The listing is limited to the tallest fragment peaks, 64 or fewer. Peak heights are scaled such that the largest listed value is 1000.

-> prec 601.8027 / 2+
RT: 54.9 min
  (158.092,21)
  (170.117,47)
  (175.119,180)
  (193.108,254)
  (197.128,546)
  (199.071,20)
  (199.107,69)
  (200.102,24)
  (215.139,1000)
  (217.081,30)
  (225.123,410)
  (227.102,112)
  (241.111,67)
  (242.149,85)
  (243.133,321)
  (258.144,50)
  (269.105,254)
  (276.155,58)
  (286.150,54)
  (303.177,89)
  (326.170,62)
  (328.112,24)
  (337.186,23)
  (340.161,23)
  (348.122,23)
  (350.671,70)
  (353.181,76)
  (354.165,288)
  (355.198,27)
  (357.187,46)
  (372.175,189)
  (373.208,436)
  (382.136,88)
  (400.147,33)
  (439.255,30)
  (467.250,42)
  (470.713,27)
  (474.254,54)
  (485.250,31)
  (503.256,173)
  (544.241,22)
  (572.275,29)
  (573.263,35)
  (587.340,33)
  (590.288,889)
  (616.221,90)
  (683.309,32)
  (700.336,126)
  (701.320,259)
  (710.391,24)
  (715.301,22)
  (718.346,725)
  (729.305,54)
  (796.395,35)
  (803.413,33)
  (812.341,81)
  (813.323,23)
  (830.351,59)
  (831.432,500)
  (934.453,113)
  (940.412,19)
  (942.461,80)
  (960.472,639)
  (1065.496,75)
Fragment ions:
175.119 → y1
303.177 → y2
503.256 → y4
590.288 → y5
718.346 → y6
831.432 → y7
960.472 → y8
243.133 → b2
372.175 → b3
158.092 → y1-NH3
286.150 → y2-NH3
357.187 → y3-NH3
485.250 → y4-H2O
572.275 → y5-H2O
573.263 → y5-NH3
700.336 → y6-H2O
701.320 → y6-NH3
350.671 → y6-H2O^2
942.461 → y8-H2O
225.123 → b2-H2O
354.165 → b3-H2O
467.250 → b4-H2O
215.139 → a2
199.071 → internal-SE-H2O
200.102 → internal-AQ
217.081 → internal-SE
242.149 → internal-LQ
Best match: EIELQSEAQR
ID confidence: 99%
Theoretical neutral mass: 1201.5939 Da; Cleavages seen: 7 of 9; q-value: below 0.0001; Precursor neutral mass: 1201.591 Da; Order not shown by the fragments: E1-I2, E7-A8
Probably mixed in: HMMTDLTPEK, 2+, precursor 601.78. Ions: b2 269.105, y2 276.155, y3 373.208, b3 400.147, y4 474.254, y5 587.340, b5 616.221, b6 729.305, y7 803.413, b7 830.351, y8 934.453, y9 1065.496

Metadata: The study covers Alteromonas macleodii and Ruegeria pomeroyi DSS-3. Digestion: trypsin. Instrument: Orbitrap Fusion.